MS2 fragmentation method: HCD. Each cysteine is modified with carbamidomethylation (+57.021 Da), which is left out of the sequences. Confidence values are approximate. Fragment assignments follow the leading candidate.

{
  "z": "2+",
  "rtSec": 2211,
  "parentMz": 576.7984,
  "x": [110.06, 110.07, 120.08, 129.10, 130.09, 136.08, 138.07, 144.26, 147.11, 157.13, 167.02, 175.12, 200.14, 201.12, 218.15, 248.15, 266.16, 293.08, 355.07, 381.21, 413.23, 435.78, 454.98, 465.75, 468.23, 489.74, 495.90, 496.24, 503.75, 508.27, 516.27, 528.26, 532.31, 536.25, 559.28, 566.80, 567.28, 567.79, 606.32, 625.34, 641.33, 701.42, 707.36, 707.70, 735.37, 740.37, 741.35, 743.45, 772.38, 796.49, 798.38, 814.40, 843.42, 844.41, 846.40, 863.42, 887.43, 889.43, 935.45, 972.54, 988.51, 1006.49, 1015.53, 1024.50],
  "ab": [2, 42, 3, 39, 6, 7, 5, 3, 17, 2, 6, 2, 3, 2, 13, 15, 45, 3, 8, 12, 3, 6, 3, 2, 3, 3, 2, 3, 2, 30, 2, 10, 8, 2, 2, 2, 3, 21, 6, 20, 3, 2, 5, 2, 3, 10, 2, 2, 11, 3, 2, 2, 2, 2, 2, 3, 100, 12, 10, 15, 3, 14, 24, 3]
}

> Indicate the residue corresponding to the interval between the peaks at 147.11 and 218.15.
A gap of 71.04 fits alanine (A), residue mass 71.04.

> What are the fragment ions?
- y7, 887.43
- b2, 266.16
- immonium H, 110.07
- y1-H2O, 129.10
- y8++, 508.27
- y8, 1015.53
- prec-H2O++, 567.79
- y5, 625.34
- y1, 147.11
- b2-H2O, 248.15
- b8, 1006.49
- y2, 218.15
- y3, 381.21
- b6, 772.38
- b4, 528.26
- y6, 740.37
- b7, 935.45
- immonium Y, 136.08
- y1-NH3, 130.09
- b3, 413.23
- immonium F, 120.08
- y2-H2O, 200.14
- y2-NH3, 201.12
- b8++, 503.75

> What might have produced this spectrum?
HKFDLMYAK 99%